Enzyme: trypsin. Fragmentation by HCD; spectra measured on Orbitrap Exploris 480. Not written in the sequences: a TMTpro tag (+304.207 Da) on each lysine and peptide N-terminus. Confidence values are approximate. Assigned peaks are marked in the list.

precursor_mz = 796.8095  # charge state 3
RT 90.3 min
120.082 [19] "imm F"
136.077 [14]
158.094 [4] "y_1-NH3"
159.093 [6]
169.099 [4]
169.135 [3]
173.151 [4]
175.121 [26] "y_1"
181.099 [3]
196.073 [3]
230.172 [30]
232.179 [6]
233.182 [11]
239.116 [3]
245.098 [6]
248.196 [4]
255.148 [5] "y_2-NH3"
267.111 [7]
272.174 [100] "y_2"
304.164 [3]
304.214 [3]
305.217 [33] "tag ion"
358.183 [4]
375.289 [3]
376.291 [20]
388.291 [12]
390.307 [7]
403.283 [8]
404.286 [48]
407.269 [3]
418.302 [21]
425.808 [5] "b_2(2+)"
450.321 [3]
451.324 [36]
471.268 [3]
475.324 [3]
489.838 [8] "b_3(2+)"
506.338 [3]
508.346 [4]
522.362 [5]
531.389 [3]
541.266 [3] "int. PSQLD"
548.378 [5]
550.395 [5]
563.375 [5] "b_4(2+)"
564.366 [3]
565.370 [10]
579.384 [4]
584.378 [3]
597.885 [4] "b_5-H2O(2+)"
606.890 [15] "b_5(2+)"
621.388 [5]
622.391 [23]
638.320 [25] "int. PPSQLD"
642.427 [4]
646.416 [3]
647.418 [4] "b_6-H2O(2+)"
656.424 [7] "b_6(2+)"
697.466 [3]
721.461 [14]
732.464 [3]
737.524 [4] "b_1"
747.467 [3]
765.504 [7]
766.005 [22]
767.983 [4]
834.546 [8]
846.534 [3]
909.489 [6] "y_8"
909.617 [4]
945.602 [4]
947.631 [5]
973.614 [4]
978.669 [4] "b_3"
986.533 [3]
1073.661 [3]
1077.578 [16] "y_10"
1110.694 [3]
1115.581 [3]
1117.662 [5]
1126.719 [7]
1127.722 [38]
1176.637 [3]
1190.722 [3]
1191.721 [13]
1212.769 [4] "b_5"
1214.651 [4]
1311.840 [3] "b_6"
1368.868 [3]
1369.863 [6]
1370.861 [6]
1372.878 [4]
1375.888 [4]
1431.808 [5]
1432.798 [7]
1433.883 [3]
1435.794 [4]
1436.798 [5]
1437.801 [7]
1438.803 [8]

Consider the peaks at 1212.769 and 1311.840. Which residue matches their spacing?
Observed difference: 99.071. Matching residue: valine (V). Residue mass: 99.068.

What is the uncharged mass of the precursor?
Subtract 1.00728 from the m/z and multiply the result by 3: 2387.407 Da.

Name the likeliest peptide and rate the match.
KIQFSVPAPPSQLDPR
Match probability: 99%

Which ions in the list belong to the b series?
b1, b2, b3, b4, b5 and b6.

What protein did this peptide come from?
Protein phosphatase 1 regulatory subunit 1B (Ppp1r1b, Q60829), residues 8 to 23.

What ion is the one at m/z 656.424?
The peak at m/z 656.424 is assigned to b_6(2+), which represents the first 6 residues (KIQFSV), charge 2+.